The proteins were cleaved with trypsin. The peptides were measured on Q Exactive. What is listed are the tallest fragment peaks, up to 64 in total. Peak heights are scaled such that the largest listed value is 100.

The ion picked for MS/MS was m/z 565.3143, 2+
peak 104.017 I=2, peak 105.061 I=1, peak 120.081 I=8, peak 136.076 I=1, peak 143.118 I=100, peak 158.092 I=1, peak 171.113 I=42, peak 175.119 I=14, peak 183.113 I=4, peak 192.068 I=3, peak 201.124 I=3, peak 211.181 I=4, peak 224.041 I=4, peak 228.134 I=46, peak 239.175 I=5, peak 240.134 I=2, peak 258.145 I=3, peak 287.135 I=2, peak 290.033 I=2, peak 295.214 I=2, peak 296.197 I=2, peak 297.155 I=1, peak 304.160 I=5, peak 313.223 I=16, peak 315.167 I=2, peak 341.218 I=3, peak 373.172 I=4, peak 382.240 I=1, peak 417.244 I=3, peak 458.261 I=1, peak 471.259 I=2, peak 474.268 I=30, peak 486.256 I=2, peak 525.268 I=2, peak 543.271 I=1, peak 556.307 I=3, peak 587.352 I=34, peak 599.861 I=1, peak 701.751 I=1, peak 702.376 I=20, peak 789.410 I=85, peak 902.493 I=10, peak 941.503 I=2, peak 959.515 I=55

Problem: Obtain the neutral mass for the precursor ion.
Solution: Computed: 1128.614 Da. Method: (m/z − 1.00728) × 2.

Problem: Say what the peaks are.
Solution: a(2) 143.12, y(1)-NH3 158.09, b(2) 171.11, y(1) 175.12, int LS-H2O 183.11, int LS 201.12, b(3) 228.13, int GLS-H2O 240.13, int GLS 258.15, y(2)-NH3 287.14, y(2) 304.16, a(4) 313.22, b(4) 341.22, int GLSD 373.17, y(3) 417.24, y(9)-H2O 2+ 471.26, y(4) 474.27, b(6)-H2O 525.27, b(6) 543.27, precursor-H2O 2+ 556.31, y(5) 587.35, y(6) 702.38, y(7) 789.41, y(8) 902.49, y(9)-H2O 941.50, y(9) 959.52

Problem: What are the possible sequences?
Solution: GLGLSDIGLER, 0.99